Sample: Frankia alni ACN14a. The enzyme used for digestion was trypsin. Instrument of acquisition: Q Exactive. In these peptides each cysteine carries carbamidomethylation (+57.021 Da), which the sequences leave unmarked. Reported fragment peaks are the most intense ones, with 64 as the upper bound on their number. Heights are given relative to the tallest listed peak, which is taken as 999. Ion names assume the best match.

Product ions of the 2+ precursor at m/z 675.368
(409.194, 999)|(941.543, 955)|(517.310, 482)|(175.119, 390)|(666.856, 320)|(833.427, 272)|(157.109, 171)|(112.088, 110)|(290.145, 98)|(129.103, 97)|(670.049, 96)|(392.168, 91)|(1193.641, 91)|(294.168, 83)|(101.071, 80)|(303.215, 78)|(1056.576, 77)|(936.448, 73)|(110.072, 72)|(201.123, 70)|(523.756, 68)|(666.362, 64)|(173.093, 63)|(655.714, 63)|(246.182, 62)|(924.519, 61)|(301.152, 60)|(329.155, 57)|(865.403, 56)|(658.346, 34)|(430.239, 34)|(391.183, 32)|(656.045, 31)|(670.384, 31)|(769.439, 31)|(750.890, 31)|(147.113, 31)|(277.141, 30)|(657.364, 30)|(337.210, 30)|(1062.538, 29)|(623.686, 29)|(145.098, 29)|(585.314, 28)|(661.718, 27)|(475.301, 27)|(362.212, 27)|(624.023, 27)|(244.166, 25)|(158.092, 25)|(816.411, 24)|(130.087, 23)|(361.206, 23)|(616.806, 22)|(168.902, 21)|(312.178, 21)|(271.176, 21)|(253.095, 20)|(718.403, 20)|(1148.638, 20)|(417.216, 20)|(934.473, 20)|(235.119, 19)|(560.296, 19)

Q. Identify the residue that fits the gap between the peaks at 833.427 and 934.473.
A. Here the gap is 101.046, a match for threonine (T) with its residue mass of 101.048.

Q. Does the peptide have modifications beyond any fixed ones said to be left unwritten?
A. None to report.

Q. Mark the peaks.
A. 175.119 -> y1 +R, 517.310 -> y4 +TQL, 941.543 -> y8, 1056.576 -> y9 +D, 1193.641 -> y10 +H, 294.168 -> b2 +RH, 409.194 -> b3 +D, 718.403 -> b6 +PVL, 833.427 -> b7 +D, 417.216 -> b7++, 934.473 -> b8 +T, 1062.538 -> b9 +Q, 157.109 -> y1-H2O, 158.092 -> y1-NH3, 271.176 -> y2-NH3, 924.519 -> y8-NH3, 277.141 -> b2-NH3, 391.183 -> b3-H2O, 392.168 -> b3-NH3, 816.411 -> b7-NH3, 666.362 -> parent-H2O++, 666.856 -> parent-NH3++, 253.095 -> int(HD), 101.071 -> immonium Q, 110.072 -> immonium H, 112.088 -> immonium R-NH3

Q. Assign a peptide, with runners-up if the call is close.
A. RHDPVLDTQLR (0.99)

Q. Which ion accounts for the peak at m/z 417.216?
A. m/z 417.216 is labelled b7++, which refers to the first 7 residues (RHDPVLD), charge 2+.

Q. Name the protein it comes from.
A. Ferritin (FRAAL4504, Q0RH87), residues 75 to 85.

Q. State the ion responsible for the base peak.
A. The ion b3 accounts for m/z 409.194: the first 3 residues (RHD), charge 1+.

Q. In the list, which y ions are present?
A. y1, y4, y8, y9 and y10.